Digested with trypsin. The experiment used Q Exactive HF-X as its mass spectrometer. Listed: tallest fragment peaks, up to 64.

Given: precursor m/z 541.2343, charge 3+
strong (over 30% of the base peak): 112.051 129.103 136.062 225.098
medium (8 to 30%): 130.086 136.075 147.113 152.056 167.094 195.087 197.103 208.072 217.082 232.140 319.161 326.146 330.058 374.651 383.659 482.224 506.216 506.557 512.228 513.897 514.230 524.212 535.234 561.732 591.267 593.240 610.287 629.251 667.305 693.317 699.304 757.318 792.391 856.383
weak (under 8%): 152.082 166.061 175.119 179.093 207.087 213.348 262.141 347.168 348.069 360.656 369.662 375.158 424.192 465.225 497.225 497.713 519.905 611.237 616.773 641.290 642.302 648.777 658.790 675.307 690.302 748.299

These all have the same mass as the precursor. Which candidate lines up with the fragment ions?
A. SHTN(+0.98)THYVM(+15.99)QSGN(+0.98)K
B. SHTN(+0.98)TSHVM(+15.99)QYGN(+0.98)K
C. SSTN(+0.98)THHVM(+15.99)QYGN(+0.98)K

SHTN(+0.98)TSHVM(+15.99)QYGN(+0.98)K, candidate B. Ion matches (b and y): 8 for A, 15 for B and 10 for C.

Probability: 0.98
Annotated peaks:
ion	m/z
y1-H2O	129.103
y1-NH3	130.086
Imm-Y	136.075
y1	147.113
a2	197.103
b2-H2O	207.087
internal-TN(+0.98)	217.082
b2	225.098
y2	262.141
y3	319.161
b3	326.146
b7-H2O++	374.651
b7++	383.659
b8-H2O++	424.192
y8-CH4SO++	465.225
y4	482.224
y8++	497.225
y13+++	512.228
p-CH4SO+++	519.905
b5-H2O	524.212
p-H2O+++	535.234
b10-H2O++	561.732
y10++	591.267
y5	610.287
b6-H2O	611.237
b6	629.251
y11++	648.777
y12-CH4SO++	667.305
y12-H2O++	690.302
y6-CH4SO	693.317
y12++	699.304
b7-H2O	748.299
y6	757.318
y7-CH4SO	792.391
y7	856.383